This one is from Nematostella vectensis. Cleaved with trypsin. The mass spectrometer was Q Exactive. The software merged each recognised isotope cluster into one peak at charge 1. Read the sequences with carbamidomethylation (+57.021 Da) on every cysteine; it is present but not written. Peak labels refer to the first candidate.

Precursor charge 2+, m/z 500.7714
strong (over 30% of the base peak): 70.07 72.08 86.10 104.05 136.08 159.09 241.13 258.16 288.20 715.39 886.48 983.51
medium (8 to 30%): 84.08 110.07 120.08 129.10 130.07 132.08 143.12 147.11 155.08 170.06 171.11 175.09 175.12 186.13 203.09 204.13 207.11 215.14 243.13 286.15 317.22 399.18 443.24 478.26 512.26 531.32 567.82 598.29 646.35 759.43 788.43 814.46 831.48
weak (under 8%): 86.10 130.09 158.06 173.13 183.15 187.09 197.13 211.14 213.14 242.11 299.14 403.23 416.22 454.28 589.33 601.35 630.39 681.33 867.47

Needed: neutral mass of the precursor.
Multiplying (m/z − 1.00728) by 2 gives a neutral mass of 999.528 Da.

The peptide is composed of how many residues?
8 residues in total.

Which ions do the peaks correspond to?
147.11 -> y1 | 204.13 -> y2 | 317.22 -> y3 | 454.28 -> y4 | 601.35 -> y5 | 715.39 -> y6 | 814.46 -> y7 | 286.15 -> b2 | 129.10 -> y1-H2O | 130.09 -> y1-NH3 | 258.16 -> a2 | 399.18 -> int NFH | 512.26 -> int NFHL | 72.08 -> imm(V) | 84.08 -> imm(K-NH3) | 86.10 -> imm(L/I) | 110.07 -> imm(H) | 120.08 -> imm(F) | 159.09 -> imm(W)

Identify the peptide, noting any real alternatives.
WVNFHLGK 0.99

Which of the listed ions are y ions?
y1, y2, y3, y4, y5, y6 and y7.

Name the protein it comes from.
Uncharacterized protein (NEMVEDRAFT_v1g167354, A7S7E1), residues 276 to 283.